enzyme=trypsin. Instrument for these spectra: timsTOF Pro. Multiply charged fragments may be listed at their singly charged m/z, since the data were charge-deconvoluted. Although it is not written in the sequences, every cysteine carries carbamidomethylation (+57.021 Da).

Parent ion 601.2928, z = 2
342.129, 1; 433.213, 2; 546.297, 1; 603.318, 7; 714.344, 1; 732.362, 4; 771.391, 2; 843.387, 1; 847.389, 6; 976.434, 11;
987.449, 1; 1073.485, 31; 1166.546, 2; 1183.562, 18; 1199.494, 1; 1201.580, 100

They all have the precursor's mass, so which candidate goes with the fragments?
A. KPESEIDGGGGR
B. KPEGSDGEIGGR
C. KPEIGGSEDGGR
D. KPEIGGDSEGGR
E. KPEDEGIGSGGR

E; KPEDEGIGSGGR.

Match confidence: 99%
What each peak is: 342.129 (int(PED)), 433.213 (y5), 546.297 (y6), 603.318 (y7), 714.344 (y8-H2O), 732.362 (y8), 847.389 (y9), 976.434 (y10), 1073.485 (y11), 1201.580 (precursor)